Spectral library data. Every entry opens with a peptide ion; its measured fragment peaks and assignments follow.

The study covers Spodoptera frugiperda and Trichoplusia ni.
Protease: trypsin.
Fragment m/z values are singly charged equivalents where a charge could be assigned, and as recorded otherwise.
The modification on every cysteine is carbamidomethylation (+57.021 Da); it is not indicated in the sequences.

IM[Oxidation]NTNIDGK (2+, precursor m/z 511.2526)
129.1027,65 <y1-H2O+>
129.9663,59
147.1122,73 <y1+>
148.3512,61
180.1022,556
197.1295,109 <b2-CH4SO+>
204.1343,463 <y2+>
216.0970,79 <int. NT>
261.1270,157 <b2+>
319.1612,279 <y3+>
411.1882,96
427.8952,75
479.2497,109
546.2912,130 <y5+>
761.3806,1000 <y7+>
844.4078,96
908.4142,429 <y8+>
Assignment confidence: secure

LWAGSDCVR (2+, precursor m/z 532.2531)
130.0651,19
132.0806,25
141.1025,205
143.1181,47
159.0914,46 <Imm-W>
171.1126,27
175.1192,42 <y1+>
178.2115,35
187.0864,71
228.1346,51
231.0968,25
254.1488,11
272.1761,175 <a2+>
300.1703,134 <b2+>
434.2184,57 <y3+>
475.7125,10 <y8++>
508.2866,22
549.2488,21 <y4+>
563.3240,21
636.2720,23 <y5+>
650.3434,20
693.2992,292 <y6+>
737.3843,59
764.3355,1000 <y7+>
836.4531,27
894.4327,47
933.3862,34 <y8-NH3+>
950.4113,68 <y8+>
951.4333,12
Assignment confidence: secure

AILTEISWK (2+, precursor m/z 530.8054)
120.0809,92
147.1129,50 <y1+>
157.1337,708 <a2+>
159.0904,19 <Imm-W>
175.1182,19
185.1286,309 <b2+>
187.1448,25 <int. LT-CO>
197.1295,21 <int. LT-H2O>
199.1806,22
213.0866,16 <int. TE-H2O>
215.1406,52 <int. LT>
217.0976,15
231.0983,21 <int. TE>
262.1203,28
284.1255,19
288.1358,15
298.2128,17 <b3+>
311.4685,14
326.1713,29 <int. LTE-H2O>
333.1945,119 <y2+>
344.1814,55 <int. LTE>
410.7397,14
413.2039,17
420.2240,199 <y3+>
429.7395,54 <y7-H2O++>
431.2155,21 <int. TEIS>
432.1356,18
526.2828,24
533.3106,121 <y4+>
599.2748,16
658.3892,49
662.3501,210 <y5+>
729.4294,49
763.2529,27
763.3995,601 <y6+>
773.3823,25
800.4685,91
858.4647,115 <y7-H2O+>
876.4836,1000 <y7+>
914.4940,29 <b8+>
Assignment confidence: secure

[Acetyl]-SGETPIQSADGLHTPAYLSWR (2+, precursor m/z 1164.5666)
175.1192,58 <y1+>
178.2366,130
183.1497,48 <int. PI-CO>
187.0714,117 <b2+>
211.1433,35 <int. PI>
224.7303,26
231.9320,27
316.1143,137 <b3+>
339.1604,32
339.2025,203 <int. PIQ>
381.1447,31
399.1507,61 <b4-H2O+>
417.1627,208 <b4+>
426.2354,86 <int. PIQS>
448.2322,48 <y3+>
496.2041,35 <b5-H2O+>
561.3109,43 <y4+>
612.2950,37 <int. PIQSAD>
626.5356,29
627.3018,37 <b6+>
724.3796,44 <y5+>
892.4681,1000 <y7+>
947.9811,56 <y17-NH3++>
993.5158,420 <y8+>
1007.5041,34
1020.5077,39
1130.5767,403 <y9+>
1156.0576,53 <p-NH3++>
1156.5699,100
1300.6786,542 <y11+>
1335.6042,38 <b13+>
1415.7000,214 <y12+>
1486.7548,227 <y13+>
1573.7766,567 <y14+>
1684.8077,52 <y15-NH3+>
1701.8293,198 <y15+>
1911.9718,681 <y17+>
1913.9600,59
1989.7189,117
2328.1277,500 <p+>
Assignment confidence: secure